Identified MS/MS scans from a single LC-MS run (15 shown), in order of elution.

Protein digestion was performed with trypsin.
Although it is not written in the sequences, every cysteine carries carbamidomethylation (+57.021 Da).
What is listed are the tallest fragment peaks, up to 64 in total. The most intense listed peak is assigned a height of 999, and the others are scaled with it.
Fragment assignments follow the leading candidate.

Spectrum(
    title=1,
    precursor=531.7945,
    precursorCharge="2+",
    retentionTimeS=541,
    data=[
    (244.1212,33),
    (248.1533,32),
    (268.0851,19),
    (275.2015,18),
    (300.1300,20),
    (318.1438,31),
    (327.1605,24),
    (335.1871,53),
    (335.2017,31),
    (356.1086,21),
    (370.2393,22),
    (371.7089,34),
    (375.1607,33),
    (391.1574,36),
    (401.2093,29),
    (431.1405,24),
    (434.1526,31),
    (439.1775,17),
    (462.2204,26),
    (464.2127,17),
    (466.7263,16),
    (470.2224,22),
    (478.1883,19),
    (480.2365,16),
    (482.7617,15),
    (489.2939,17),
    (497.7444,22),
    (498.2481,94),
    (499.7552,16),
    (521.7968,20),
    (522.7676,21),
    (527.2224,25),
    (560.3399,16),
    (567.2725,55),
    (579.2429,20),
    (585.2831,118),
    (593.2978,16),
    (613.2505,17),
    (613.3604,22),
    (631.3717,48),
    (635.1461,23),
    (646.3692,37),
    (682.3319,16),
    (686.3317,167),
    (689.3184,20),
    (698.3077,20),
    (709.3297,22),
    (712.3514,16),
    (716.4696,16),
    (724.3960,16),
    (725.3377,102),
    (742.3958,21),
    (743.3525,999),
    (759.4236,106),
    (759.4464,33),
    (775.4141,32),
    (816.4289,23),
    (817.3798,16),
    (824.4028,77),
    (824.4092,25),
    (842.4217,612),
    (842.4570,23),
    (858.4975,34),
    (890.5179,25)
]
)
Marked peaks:
ion	m/z
y2 +KK	275.2015
y4 +VD	489.2939
y5 +A	560.3399
y6 +A	631.3717
y7 +Q	759.4464
y8 +V	858.4975
y6-18	613.3604
y7-17	742.3958
y7-17(2+)	371.7089
Candidate peptides:
1) GFVQAAVDKK (prob. 90%)
Modified residues: none
Cleavages seen: 6 of 9
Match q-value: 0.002

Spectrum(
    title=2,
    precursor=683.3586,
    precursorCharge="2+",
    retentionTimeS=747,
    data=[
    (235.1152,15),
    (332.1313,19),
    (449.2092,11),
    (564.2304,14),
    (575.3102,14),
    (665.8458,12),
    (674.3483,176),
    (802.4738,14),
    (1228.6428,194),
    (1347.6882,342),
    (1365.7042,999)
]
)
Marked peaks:
ion	m/z
y5	575.3102
y7 +KV	802.4738
y11	1228.6428
b2 +HP	235.1152
b4 +DV	449.2092
b5 +D	564.2304
b3-18	332.1313
precursor-18(2+)	674.3483
precursor	1365.7042
Candidate peptides:
1) HPDVDKVVEATR (prob. 90%)
Modified residues: none
Cleavages seen: 5 of 11
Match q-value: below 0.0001

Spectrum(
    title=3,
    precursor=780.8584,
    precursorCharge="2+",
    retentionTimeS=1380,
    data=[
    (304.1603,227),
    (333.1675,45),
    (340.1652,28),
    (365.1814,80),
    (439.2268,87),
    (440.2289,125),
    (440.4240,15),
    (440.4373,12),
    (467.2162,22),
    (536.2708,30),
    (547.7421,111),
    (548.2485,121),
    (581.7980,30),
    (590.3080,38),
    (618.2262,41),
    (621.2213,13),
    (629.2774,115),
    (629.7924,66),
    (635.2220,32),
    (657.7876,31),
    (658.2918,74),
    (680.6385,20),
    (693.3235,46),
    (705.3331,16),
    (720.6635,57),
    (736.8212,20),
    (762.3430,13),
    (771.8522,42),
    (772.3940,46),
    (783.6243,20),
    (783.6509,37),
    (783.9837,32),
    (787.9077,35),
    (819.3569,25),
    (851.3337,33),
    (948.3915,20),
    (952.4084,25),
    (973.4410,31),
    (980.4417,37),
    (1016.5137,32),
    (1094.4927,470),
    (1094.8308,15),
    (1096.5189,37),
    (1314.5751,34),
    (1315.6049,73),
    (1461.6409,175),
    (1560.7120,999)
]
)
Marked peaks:
ion	m/z
y3 +GEK	333.1675
y5 +EK	590.3080
y6 +D	705.3331
y9 +PEY	1094.4927
y9(2+)	547.7421
y10(2+) +Y	629.2774
y11 +G	1314.5751
y11(2+)	657.7876
y12 +F	1461.6409
b3 +VFG	304.1603
b4 +Y	467.2162
b6 +PE	693.3235
a4	439.2268
precursor-18(2+)	771.8522
precursor	1560.7120
y9(2+) 13C	548.2485
Candidate peptides:
1) VFGYPEYDEKGEK (prob. 99%)
Modified residues: none
Cleavages seen: 8 of 12
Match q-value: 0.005

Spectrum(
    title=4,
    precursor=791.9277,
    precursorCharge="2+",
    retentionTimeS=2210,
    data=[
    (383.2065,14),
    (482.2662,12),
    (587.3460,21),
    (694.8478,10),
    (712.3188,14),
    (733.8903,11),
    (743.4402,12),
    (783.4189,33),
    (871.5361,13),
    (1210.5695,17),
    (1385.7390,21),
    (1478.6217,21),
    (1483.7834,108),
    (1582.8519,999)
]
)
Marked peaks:
ion	m/z
y5	587.3460
y7 +GV	743.4402
y8 +K	871.5361
y13	1483.7834
b3 +VPW	383.2065
b6 +VDD	712.3188
y13-17(2+)	733.8903
precursor-17(2+)	783.4189
precursor	1582.8519
Candidate peptides:
1) VPWVDDKGVVQVNK (prob. 90%)
Modified residues: none
Cleavages seen: 5 of 13
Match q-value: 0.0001

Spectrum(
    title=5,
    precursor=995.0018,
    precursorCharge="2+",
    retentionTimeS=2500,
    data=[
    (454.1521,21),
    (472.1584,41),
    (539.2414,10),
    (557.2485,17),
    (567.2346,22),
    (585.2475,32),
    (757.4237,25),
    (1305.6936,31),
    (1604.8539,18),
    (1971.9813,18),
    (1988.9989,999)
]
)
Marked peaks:
ion	m/z
y7	757.4237
y12	1305.6936
y15 +SIV	1604.8539
b5	472.1584
b6 +I	585.2475
b5-18	454.1521
b6-18	567.2346
a6	557.2485
Candidate peptides:
1) (pyro)-QTGDSIVGTNYIRPSAAQK (prob. 90%)
Modified residues: cyclisation to pyroglutamate on the N-terminus
Cleavages seen: 5 of 18
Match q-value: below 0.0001

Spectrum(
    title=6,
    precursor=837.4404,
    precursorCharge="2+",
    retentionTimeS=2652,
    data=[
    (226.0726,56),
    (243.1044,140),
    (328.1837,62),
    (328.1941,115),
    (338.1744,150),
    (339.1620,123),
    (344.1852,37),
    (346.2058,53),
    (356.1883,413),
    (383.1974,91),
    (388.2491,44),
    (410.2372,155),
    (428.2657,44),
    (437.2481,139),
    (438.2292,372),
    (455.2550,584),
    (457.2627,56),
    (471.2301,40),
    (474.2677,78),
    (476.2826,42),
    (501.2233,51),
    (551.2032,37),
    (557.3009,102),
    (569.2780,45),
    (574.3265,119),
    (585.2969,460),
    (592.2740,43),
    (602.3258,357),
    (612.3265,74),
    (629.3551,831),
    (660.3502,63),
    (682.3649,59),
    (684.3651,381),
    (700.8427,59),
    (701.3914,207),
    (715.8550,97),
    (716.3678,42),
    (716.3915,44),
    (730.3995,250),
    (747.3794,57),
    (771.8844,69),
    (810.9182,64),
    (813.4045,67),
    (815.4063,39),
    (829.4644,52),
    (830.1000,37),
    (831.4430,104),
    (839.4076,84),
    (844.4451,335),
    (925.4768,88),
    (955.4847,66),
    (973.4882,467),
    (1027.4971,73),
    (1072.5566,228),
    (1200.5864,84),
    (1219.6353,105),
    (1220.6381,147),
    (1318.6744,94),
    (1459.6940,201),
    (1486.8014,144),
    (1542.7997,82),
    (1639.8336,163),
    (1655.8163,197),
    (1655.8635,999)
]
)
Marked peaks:
ion	m/z
y3 +LQK	388.2491
y6 +PGS	629.3551
y7 +T	730.3995
y8 +N	844.4451
y9 +E	973.4882
y10 +V	1072.5566
y11 +F	1219.6353
y12 +V	1318.6744
y13(2+) +I	716.3915
b2 +QN	243.1044
b3 +I	356.1883
b4 +V	455.2550
b5 +F	602.3258
b6 +V	701.3914
y6-17	612.3265
y9-18	955.4847
b3-18	338.1744
b3-17	339.1620
b4-18	437.2481
b4-17	438.2292
b5-17	585.2969
b6-17	684.3651
b7-17	813.4045
b9-18	1027.4971
a3	328.1941
a5	574.3265
int NIVF	474.2677
y11 13C	1220.6381
Candidate peptides:
1) QNIVFVENTPGSLQK (prob. 99%)
Modified residues: none
Cleavages seen: 9 of 14
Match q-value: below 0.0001

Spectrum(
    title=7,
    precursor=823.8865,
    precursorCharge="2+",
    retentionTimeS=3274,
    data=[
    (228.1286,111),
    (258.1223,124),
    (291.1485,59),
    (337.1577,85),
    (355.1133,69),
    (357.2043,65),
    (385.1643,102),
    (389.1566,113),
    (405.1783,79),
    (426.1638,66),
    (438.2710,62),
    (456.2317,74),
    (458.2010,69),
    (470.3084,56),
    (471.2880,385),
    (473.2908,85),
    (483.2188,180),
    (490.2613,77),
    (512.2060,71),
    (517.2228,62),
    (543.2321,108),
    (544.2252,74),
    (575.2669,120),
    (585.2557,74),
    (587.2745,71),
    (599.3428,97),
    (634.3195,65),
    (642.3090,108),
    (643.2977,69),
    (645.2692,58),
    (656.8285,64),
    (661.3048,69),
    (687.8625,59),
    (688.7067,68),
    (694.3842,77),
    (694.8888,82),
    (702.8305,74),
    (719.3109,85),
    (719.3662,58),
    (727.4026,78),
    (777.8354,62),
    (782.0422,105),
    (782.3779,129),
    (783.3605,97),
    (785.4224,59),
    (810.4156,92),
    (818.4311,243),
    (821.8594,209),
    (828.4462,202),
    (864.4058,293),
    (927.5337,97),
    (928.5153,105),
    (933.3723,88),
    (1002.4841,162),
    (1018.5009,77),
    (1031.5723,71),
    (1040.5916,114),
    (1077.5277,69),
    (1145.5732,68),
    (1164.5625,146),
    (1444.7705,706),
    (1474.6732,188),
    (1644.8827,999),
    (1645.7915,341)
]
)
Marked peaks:
ion	m/z
y5	634.3195
y7 +TE	864.4058
y9 +NV	1077.5277
y12 +YFS	1474.6732
b4	483.2188
b7 +SNV	783.3605
Candidate peptides:
1) TAYFSNVTEDMLQK (prob. 90%)
Modified residues: none
Cleavages seen: 5 of 13
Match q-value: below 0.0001

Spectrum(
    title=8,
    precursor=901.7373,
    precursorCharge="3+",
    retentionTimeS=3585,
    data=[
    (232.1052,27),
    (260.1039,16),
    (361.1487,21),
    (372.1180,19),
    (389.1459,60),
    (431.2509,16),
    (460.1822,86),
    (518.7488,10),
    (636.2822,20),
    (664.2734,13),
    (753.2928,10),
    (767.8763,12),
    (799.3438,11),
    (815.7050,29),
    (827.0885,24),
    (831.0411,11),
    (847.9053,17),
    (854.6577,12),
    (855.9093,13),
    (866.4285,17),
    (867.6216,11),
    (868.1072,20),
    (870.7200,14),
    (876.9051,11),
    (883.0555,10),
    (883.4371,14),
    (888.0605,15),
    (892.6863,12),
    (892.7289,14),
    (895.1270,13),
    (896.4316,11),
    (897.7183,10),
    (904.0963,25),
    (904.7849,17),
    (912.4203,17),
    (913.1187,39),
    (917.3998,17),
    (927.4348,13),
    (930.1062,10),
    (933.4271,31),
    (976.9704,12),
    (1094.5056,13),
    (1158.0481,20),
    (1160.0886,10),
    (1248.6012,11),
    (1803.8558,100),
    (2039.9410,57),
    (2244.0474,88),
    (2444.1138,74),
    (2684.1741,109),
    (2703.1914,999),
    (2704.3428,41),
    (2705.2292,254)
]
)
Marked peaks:
ion	m/z
y15(2+)	876.9051
y16(2+) +I	933.4271
y17(2+) +S	976.9704
y18 +S	2039.9410
y20 +GF	2244.0474
y21(2+) +A	1158.0481
y22 +E	2444.1138
b2 +CV	260.1039
b3 +E	389.1459
b4 +A	460.1822
b6 +GF	664.2734
a3	361.1487
a6	636.2822
Candidate peptides:
1) CVEAGFSSIM(ox)FDGSHYPIEENVAK (prob. 90%)
Modified residues: oxidation on M10
Cleavages seen: 7 of 23
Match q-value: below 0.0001

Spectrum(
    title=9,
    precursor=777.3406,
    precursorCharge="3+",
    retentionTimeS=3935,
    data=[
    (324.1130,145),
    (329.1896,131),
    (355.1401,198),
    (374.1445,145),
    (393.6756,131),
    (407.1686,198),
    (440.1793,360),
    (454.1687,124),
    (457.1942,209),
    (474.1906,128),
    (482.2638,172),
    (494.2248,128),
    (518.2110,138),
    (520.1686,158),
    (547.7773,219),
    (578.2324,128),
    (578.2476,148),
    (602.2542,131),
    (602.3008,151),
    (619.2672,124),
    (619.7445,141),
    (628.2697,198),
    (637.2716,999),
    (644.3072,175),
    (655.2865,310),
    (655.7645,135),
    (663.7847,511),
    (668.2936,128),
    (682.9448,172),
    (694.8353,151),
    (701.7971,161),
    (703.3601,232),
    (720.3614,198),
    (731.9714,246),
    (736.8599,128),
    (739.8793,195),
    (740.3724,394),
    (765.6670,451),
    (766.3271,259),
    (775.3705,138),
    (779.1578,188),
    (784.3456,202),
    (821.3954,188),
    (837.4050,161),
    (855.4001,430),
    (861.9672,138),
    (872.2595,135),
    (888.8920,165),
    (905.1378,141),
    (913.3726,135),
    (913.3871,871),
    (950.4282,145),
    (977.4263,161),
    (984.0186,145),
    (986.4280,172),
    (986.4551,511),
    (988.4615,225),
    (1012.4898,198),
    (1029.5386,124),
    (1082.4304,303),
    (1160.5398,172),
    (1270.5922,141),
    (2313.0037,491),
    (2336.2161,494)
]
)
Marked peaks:
ion	m/z
y6	740.3724
y7 +D	855.4001
y8 +M	986.4551
b7	784.3456
b8 +E	913.3871
y7-18	837.4050
b7-18	766.3271
Candidate peptides:
1) TPQEAQEEMQTAMDEYLSTK (prob. 90%)
Modified residues: none
Cleavages seen: 5 of 19
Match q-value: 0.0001

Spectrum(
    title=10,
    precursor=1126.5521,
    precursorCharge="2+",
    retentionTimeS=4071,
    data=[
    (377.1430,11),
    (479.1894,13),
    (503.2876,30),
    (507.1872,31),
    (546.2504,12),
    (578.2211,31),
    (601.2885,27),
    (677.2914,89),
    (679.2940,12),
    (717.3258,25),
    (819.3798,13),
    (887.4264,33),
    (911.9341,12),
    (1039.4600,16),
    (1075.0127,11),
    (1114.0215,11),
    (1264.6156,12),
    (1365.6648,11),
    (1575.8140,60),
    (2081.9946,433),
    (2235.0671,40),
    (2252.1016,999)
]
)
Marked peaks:
ion	m/z
y4	503.2876
y11	1264.6156
y12 +T	1365.6648
y14 +PI	1575.8140
y18	2081.9946
b5	546.2504
b6 +M	677.2914
b8 +PI	887.4264
int PYDM	507.1872
int PYDMPI	717.3258
Candidate peptides:
1) AVPYDMPITGYNNDVVNTLR (prob. 90%)
Modified residues: none
Cleavages seen: 6 of 19
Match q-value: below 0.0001

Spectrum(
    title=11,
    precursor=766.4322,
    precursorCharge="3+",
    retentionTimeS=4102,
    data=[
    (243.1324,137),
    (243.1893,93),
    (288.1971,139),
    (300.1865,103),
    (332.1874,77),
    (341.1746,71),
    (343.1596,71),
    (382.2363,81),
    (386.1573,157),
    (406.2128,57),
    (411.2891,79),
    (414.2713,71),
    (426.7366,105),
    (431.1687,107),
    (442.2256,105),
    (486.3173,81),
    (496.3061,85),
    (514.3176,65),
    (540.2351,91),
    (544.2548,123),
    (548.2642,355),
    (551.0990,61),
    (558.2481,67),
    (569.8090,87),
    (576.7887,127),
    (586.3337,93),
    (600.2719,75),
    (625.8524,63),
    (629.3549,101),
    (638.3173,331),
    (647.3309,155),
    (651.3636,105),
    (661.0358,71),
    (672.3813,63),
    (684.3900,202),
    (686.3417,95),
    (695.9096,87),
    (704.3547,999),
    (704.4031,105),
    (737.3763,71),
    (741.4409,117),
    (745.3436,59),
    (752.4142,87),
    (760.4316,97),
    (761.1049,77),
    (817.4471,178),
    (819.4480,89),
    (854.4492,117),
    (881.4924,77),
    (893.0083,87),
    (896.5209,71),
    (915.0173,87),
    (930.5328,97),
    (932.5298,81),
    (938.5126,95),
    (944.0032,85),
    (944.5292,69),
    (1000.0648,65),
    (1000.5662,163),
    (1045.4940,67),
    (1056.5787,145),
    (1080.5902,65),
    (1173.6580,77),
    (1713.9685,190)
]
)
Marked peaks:
ion	m/z
y4	332.1874
y6 +SE	548.2642
y7 +V	647.3309
y8 +G	704.3547
y9 +L	817.4471
y10 +I	930.5328
y21(3+)	704.4031
b3 +SVL	300.1865
b5 +LT	514.3176
b11(2+)	586.3337
b13(2+) +PV	684.3900
y8-18	686.3417
b5-18	496.3061
b9-18	938.5126
b12-18(2+)	625.8524
precursor-18(3+)	760.4316
Candidate peptides:
1) SVLLTAEELKSPVILGVSEGAGK (prob. 90%)
Modified residues: none
Cleavages seen: 10 of 22
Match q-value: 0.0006

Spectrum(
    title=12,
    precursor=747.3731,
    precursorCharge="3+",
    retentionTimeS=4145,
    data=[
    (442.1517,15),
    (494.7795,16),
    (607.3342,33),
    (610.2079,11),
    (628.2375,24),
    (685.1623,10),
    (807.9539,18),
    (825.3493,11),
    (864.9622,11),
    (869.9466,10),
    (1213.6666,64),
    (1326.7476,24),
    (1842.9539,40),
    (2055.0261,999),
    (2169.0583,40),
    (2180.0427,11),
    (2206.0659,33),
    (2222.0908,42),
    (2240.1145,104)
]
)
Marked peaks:
ion	m/z
y9(2+)	494.7795
y11 +PQ	1213.6666
y11(2+)	607.3342
y12 +L	1326.7476
y15(2+) +DWT	864.9622
y16 +N	1842.9539
y18 +PD	2055.0261
y19 +N	2169.0583
b6-17	610.2079
int PDND	442.1517
Candidate peptides:
1) ANPDNDWTLPQDIVDKTIGK (prob. 90%)
Modified residues: none
Cleavages seen: 7 of 19
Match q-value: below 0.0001

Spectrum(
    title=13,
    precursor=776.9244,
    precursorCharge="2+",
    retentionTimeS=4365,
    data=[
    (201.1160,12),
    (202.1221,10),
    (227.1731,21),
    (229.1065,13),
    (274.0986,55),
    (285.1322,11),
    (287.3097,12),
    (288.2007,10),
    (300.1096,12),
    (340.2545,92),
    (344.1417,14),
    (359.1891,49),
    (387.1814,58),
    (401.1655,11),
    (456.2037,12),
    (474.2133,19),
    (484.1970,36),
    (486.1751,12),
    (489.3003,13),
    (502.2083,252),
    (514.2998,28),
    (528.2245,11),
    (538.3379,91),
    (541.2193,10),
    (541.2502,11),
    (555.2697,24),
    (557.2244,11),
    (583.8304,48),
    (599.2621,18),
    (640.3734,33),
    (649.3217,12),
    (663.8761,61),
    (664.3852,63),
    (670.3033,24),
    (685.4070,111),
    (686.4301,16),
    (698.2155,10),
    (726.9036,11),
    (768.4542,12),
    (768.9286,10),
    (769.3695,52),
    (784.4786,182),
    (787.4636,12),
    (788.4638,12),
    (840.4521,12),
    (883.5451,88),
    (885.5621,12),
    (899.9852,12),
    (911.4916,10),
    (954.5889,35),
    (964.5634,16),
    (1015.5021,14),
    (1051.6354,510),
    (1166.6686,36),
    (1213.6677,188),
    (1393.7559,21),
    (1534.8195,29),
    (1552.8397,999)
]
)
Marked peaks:
ion	m/z
y2 +IR	288.2007
y4 +HL	538.3379
y5 +F	685.4070
y6 +V	784.4786
y7 +V	883.5451
y8 +A	954.5889
y9 +P	1051.6354
y10 +D	1166.6686
y10(2+)	583.8304
y11(2+) +I	640.3734
b3 +TGD	274.0986
b4 +I	387.1814
b5 +D	502.2083
b6 +P	599.2621
b7 +A	670.3033
b8 +V	769.3695
b10 +VF	1015.5021
b5-18	484.1970
a4	359.1891
a5	474.2133
precursor	1552.8397
int LI	227.1731
int FH	285.1322
int DID	344.1417
int GDID	401.1655
int PAVVF	514.2998
Candidate peptides:
1) TGDIDPAVVFHLIR (prob. 99%)
Modified residues: none
Cleavages seen: 9 of 13
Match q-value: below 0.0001

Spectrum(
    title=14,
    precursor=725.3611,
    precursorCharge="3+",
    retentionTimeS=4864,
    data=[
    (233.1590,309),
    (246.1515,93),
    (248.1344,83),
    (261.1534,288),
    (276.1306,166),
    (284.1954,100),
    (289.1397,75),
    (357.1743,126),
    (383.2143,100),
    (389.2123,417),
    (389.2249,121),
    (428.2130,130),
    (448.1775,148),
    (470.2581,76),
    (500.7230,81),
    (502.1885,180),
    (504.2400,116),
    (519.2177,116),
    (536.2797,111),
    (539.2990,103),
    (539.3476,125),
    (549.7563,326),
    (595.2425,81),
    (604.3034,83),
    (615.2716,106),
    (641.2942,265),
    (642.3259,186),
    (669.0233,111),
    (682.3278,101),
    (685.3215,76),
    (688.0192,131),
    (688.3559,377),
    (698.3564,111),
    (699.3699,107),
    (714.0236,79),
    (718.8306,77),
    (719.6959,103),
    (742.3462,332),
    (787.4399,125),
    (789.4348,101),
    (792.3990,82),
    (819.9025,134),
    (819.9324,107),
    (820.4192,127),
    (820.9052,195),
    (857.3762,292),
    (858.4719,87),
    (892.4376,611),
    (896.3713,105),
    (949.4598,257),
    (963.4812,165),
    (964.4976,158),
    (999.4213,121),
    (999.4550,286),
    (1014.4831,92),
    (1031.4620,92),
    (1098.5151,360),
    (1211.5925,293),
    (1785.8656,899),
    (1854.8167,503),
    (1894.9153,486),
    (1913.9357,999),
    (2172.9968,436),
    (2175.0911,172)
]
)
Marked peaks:
ion	m/z
y2 +AR	246.1515
y3 +H	383.2143
y5 +EE	641.2942
y6 +T	742.3462
y7 +D	857.3762
y9 +AA	999.4550
y10 +V	1098.5151
y10(2+)	549.7563
y11 +I	1211.5925
y13(2+) +IA	698.3564
y16(2+) +GDA	819.9025
y17 +F	1785.8656
y18 +Q	1913.9357
b2 +IF	261.1534
b3 +Q	389.2123
b4 +F	536.2797
b8	892.4376
b9 +A	963.4812
a2	233.1590
precursor-17(3+)	719.6959
int FQ	276.1306
int AIV	284.1954
int GDAI	357.1743
int QFGD	448.1775
Candidate peptides:
1) IFQFGDAIAIVAADTEEHAR (prob. 99%)
Modified residues: none
Cleavages seen: 13 of 19
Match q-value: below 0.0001

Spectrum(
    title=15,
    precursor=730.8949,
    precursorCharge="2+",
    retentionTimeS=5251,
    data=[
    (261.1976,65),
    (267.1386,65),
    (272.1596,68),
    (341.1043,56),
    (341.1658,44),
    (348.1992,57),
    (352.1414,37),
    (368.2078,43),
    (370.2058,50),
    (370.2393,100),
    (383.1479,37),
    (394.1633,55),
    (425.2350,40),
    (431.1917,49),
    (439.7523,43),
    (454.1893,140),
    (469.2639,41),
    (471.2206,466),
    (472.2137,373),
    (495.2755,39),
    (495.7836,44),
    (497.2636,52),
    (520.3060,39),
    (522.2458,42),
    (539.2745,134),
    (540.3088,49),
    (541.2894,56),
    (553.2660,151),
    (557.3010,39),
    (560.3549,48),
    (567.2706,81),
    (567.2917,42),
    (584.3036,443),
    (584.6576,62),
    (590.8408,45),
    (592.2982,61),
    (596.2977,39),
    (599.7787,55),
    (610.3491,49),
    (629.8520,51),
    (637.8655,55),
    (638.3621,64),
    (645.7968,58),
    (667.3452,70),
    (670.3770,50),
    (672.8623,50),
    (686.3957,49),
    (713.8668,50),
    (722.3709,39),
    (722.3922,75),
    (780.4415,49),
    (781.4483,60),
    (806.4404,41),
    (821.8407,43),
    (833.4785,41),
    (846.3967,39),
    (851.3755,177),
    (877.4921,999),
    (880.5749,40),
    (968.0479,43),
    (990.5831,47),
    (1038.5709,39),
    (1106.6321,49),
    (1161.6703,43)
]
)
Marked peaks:
ion	m/z
y6	780.4415
y7 +P	877.4921
y8 +I	990.5831
y11(2+) +LGN	637.8655
b5	471.2206
b6 +I	584.3036
b10	1038.5709
b5-17	454.1893
b6-17	567.2706
a3	272.1596
precursor-17(2+)	722.3922
y11(2+) 13C	638.3621
Candidate peptides:
1) DALGNIPILMTFR (prob. 90%)
Modified residues: none
Cleavages seen: 5 of 12
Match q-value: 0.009